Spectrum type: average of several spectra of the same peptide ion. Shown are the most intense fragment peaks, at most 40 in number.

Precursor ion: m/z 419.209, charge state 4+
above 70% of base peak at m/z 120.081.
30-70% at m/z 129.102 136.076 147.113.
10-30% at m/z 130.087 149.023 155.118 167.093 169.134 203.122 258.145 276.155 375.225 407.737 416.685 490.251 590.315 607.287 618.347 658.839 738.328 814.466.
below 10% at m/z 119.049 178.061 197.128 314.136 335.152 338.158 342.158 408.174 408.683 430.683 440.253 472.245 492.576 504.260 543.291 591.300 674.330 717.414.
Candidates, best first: {"F(ox)GHHGGNHPVKDVEK": "confident"}
Mods: oxidation on F1; Intensity explained: 67%; Cleavages seen: 10 of 14; Organism: Escherichia coli; Residues whose order the peaks leave open: G2-H3, G5-H8
Interpreted peaks:
imm(F) 120.08
a1 136.08
y1-H2O 129.10
y1 147.11
y1-NH3 130.09
y7²⁺ 407.74
internal-PV-CO 169.13
y5 618.35
y4 490.25
y7 814.47
y3 375.23
y12²⁺ 658.84
y2-H2O 258.15
y11²⁺ 590.32
y2 276.16
y6 717.41
y14³⁺ 504.26
y4-H2O 472.25
b8²⁺ 430.68
internal-PVKD 440.25
internal-PV 197.13

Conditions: Derived from Escherichia coli. Fragmentation | HCD.